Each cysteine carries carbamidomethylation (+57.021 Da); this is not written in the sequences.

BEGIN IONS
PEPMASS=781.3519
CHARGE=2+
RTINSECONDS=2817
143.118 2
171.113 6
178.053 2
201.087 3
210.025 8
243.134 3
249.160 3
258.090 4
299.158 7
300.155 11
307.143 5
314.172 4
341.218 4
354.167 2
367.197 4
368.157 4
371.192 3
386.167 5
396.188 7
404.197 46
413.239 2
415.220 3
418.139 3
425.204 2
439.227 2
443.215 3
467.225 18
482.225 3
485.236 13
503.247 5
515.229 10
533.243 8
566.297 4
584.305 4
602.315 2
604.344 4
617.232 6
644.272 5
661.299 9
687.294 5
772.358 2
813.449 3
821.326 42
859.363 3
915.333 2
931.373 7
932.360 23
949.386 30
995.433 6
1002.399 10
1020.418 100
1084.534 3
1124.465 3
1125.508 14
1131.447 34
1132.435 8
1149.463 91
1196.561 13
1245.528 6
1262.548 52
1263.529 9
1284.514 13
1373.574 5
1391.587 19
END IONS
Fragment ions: a2+ 143.118, b2+ 171.113, int AQ(+0.98) 201.087, int Q(+0.98)L 243.134, int PC 258.090, b3+ 300.155, y2+ 307.143, int AQ(+0.98)L 314.172, y3+ 404.197, b4+ 413.239, int CQE 418.139, int AQ(+0.98)LE 443.215, y4-H2O+ 515.229, y4+ 533.243, y5-NH3+ 644.272, y5+ 661.299, y11-H2O++ 687.294, y6+ 821.326, y7-H2O+ 931.373, y7-NH3+ 932.360, y7+ 949.386, y8+ 1020.418, y9-H2O+ 1131.447, y9-NH3+ 1132.435, y9+ 1149.463, y10-NH3+ 1245.528, y10+ 1262.548, y11-H2O+ 1373.574, y11+ 1391.587
Sequence: VAQ(+0.98)LEAQCQEPCK
Posterior probability: 0.99
Molecular formula: C63H104N18O24S2 | Theoretical neutral mass: 1560.6912 Da | Error: -1.3 ppm | Source protein: Fibrinogen gamma chain (FGG, P02679) | Residues: 154-166 | Protein's organism: Homo sapiens

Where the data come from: The sample material stems from Homo sapiens. Cleavage enzyme: trypsin. Analysis was carried out on Q Exactive.